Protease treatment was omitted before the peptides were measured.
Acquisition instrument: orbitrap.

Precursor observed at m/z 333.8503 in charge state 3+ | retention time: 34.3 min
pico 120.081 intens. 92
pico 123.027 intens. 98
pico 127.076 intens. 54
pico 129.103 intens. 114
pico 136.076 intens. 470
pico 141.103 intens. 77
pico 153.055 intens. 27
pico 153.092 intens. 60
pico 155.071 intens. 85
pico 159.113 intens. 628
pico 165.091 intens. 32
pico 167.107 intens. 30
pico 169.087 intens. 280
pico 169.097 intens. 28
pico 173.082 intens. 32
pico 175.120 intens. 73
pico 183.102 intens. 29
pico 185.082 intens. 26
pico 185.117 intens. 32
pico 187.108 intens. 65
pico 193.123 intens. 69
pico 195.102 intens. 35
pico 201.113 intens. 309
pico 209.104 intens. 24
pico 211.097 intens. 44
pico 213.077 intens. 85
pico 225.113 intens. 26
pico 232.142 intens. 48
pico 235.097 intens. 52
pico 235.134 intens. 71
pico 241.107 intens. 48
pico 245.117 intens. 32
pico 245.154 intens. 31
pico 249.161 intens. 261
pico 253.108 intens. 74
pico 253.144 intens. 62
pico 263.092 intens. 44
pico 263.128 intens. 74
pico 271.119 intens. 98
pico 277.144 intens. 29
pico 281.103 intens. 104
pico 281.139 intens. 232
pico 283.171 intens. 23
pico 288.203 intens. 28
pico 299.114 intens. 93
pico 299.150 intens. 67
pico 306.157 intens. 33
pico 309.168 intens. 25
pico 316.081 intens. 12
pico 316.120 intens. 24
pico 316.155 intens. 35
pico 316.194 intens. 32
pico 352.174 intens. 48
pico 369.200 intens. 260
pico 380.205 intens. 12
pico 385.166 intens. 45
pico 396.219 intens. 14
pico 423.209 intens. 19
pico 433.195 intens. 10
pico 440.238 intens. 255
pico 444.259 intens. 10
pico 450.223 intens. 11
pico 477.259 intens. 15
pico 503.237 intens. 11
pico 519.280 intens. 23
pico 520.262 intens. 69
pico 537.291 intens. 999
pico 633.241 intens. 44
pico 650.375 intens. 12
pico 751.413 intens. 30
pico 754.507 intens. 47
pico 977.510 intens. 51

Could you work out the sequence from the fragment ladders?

The precursor m/z of 333.8503 at charge 3+ translates to a neutral mass of 998.529 Da.

For the y series, read from the C-terminus and start from water plus a proton (19.018):
y1 175.120: +156.102 = R
y2 232.142: +57.022 = G
y3 369.200: +137.058 = H
y4 440.238: +71.038 = A
y5 537.291: +97.053 = P
y6 650.375: +113.084 = L/I
Mass difference, last y ion to MH+: 349.16 = a gap consistent with W + Y

Partial sequence: (349.16 Da)LPAHGR. Each L may be isoleucine.

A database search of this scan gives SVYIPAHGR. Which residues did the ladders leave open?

The gap of 349.16 is SVY, calculated 349.164.
Total: 998.530 Da calculated, 998.529 Da from the precursor.

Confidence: confident, 99%
Ions assigned: Imm-Y (136.076); a2 (159.113); b2-H2O (169.097); y1 (175.120); b2 (187.108); int AH (209.104); y2 (232.142); int PAH (306.157); y3-NH3 (352.174); y3 (369.200); y4-NH3 (423.209); y4 (440.238); y5-NH3 (520.262); y5 (537.291); y6 (650.375)